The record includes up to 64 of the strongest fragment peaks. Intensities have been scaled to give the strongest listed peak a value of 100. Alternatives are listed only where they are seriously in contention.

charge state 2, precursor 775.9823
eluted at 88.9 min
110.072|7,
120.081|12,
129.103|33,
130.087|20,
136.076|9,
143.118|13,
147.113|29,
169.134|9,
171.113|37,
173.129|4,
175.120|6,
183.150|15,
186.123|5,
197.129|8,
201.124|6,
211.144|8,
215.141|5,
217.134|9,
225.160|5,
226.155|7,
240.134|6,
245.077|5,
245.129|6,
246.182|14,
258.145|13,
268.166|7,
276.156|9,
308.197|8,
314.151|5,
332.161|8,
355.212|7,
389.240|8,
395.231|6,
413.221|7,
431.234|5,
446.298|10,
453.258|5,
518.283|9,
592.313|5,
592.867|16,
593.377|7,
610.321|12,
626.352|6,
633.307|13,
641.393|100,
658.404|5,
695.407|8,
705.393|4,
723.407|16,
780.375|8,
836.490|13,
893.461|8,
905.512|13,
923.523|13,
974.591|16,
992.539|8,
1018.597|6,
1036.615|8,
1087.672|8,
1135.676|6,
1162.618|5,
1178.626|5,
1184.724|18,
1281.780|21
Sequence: VAVPPLSNTLISLVK (prob. 0.99)
Modified residues: none
Theoretical neutral mass: 1549.9443 Da
Precursor mass error: +3.7 ppm
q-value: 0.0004
Order taken from the database: V1-A2, S7-I11, S12-L13
Interpreted peaks: 641.393 = y(12)++, 171.113 = b(2)+, 129.103 = y(1)-H2O+, 147.113 = y(1)+, 1281.780 = y(12)+, 130.087 = y(1)-NH3+, 1184.724 = y(11)+, 592.867 = y(11)++, 974.591 = y(9)+, 183.150 = int PL-CO, 246.182 = y(2)+, 143.118 = a(2)+, 610.321 = int PPLSNT, 446.298 = y(4)+, 169.134 = int VP-CO, 1087.672 = y(10)+, 197.129 = int VP, 308.197 = int PPL, 211.144 = int PL, 268.166 = int AVP, 395.231 = int PPLS, 626.352 = int PLSNTL, 201.124 = int LS, 215.141 = int TL, 173.129 = int LS-CO
Another precursor seems to contribute: KPFSVVLFDEIEK (2+), giving 226.155 = b(2)+, 276.156 = y(2)+, 389.240 = y(3)+, 518.283 = y(4)+, 633.307 = y(5)+, 780.375 = y(6)+, 893.461 = y(7)+, 1162.618 = b(10)+, 1178.626 = y(10)+

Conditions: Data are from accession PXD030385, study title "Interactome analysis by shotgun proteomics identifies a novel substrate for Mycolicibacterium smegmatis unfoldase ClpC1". The sample derives from Mycolicibacterium smegmatis MC2 155. Sample conditions: strain: MC2155; treatment: anti-FLAG co-immunoprecipitation. Proteolysis: trypsin. Data were collected on Q Exactive.